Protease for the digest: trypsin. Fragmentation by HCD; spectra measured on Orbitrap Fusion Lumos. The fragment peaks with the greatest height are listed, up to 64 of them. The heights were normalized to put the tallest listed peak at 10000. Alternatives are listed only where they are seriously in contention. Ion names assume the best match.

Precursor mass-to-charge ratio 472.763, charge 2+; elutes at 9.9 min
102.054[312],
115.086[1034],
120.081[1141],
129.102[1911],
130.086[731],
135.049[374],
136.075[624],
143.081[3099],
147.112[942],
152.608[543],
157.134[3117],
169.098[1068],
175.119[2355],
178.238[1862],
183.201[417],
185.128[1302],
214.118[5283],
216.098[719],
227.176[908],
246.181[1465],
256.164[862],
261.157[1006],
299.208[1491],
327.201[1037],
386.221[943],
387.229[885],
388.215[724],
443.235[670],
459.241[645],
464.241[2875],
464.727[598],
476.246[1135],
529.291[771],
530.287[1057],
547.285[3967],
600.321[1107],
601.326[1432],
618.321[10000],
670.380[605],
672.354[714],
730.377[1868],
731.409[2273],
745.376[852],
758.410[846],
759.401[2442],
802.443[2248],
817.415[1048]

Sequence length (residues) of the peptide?
Number of residues: 10.

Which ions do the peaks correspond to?
m/z 102.054: immonium E
m/z 115.086: a2+
m/z 143.081: b2+
m/z 157.134: AI-CO internal
m/z 175.119: y1+
m/z 185.128: AI internal
m/z 214.118: b3+
m/z 256.164: AAI internal
m/z 299.208: a4+
m/z 327.201: b4+
m/z 476.246: y4+
m/z 547.285: y5+
m/z 618.321: y6+
m/z 731.409: y7+
m/z 802.443: y8+

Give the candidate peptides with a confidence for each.
AAAIAATAER
Chance of being right: 99%
Alternatives: none

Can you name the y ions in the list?
y1, y4, y5, y6, y7 and y8.